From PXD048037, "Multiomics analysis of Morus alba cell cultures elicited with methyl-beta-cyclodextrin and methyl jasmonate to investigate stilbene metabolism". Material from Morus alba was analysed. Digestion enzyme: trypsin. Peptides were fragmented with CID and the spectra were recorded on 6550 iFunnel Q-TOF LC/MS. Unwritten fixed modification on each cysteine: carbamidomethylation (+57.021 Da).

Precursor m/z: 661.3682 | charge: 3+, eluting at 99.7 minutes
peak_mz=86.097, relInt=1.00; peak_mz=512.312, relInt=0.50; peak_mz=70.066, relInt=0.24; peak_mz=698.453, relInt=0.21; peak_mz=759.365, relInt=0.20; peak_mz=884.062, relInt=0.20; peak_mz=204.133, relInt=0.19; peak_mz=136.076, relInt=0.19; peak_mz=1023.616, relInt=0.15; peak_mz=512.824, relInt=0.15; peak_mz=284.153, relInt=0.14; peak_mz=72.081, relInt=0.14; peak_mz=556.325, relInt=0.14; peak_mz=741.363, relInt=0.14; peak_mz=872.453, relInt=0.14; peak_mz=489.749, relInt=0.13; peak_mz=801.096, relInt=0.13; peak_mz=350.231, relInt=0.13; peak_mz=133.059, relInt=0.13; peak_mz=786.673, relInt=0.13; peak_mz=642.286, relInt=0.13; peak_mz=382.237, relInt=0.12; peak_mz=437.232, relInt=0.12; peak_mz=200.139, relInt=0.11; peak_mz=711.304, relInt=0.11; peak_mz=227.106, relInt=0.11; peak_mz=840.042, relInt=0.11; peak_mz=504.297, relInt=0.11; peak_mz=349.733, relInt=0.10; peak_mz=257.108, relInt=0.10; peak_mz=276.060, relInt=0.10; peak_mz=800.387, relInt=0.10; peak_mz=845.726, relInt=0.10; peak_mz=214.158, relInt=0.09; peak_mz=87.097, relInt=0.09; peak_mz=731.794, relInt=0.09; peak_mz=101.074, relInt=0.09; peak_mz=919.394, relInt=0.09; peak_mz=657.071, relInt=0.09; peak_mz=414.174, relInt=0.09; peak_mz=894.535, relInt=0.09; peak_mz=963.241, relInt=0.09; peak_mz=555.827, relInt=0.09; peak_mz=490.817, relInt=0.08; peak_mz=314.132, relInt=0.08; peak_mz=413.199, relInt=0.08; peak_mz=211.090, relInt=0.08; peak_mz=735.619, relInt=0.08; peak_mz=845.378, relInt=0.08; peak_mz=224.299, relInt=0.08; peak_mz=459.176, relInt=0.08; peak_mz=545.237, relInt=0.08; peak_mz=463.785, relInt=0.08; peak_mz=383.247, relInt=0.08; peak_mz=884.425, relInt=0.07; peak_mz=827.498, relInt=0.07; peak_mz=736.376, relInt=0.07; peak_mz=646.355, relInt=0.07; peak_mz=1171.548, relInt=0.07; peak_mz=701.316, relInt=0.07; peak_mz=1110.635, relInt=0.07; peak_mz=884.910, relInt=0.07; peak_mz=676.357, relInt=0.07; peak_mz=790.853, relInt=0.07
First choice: DCGLTIVLSPEVPK(+43.01)LIGK (confidence 30%); or DCGLTIVLSPEVPKLIGK(+43.01) (confidence 10%); or something unlisted (confidence 60%)
These differ only in where the modification sits.
Fragment ions for the leading candidate: 86.097: Imm-L/I; 512.312: y9²⁺; 70.066: Imm-P; 698.453: y6; 759.365: b7; 204.133: y2; 1023.616: y9; 72.081: Imm-V; 741.363: b7-H2O; 872.453: b8; 642.286: b6-H2O; 349.733: y6²⁺; 276.060: b2; 555.827: y10²⁺; 314.132: internal-SPE; 413.199: internal-SPEV; 463.785: y8²⁺; 1110.635: y10